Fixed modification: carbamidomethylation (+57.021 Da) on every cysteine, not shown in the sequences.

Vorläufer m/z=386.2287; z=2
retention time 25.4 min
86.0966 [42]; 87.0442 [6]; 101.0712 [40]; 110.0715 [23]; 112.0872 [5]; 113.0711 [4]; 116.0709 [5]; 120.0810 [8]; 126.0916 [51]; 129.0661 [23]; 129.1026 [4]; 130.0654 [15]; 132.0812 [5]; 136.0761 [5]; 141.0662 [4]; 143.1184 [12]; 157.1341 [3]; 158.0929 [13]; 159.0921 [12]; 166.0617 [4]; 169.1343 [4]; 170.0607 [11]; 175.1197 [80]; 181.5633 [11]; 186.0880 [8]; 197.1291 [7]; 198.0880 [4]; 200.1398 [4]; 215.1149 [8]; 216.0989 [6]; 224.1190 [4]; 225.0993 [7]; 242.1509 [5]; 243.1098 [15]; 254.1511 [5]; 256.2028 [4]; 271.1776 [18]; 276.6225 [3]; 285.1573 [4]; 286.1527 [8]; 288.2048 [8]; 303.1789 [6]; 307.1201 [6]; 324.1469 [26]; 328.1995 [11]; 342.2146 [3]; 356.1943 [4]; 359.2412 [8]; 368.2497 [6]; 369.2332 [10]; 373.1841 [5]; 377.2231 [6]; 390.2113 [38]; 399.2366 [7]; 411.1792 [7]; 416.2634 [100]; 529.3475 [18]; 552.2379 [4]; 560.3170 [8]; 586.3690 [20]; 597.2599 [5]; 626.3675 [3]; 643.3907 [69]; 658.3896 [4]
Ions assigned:
ion	m/z
y(1) +R	175.1197
y(2) +L	288.2048
y(3) +A	359.2412
y(4) +G	416.2634
y(5) +I	529.3475
y(6) +G	586.3690
y(7) +G	643.3907
b(2) +GA	129.0661
b(3) +G	186.0880
b(4) +G	243.1098
b(5) +I	356.1943
y(2)-NH3	271.1776
y(3)-NH3	342.2146
y(4)-NH3	399.2366
y(7)-NH3	626.3675
b(4)-H2O	225.0993
a(2)	101.0712
a(3)	158.0929
a(4)	215.1149
a(5)	328.1995
prec-H2O++	377.2231
int IGA	242.1509
int GGIG	285.1573
imm L/I	86.0966
imm R-NH3	112.0872
Peptide call: GAGGIGALR
Assignment confidence: confident, 99%
Mods: none | Calculated mass: 770.4399 Da | Error: +3.8 ppm | Matched intensity: 60% | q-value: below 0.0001 | Source protein: Proline-rich protein LAS17 (LAS17, Q12446) | Location: 557-565 | Protein's organism: Saccharomyces cerevisiae | Residues whose order the peaks leave open: G1-A2

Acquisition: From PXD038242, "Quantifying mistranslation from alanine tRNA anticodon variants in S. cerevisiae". organism=Saccharomyces cerevisiae. Experimental condition: material: cells; medium: medium lacking leucine and uracil. Peptides were generated by digestion with trypsin. Note that the data were acquired on Orbitrap Eclipse with HCD fragmentation.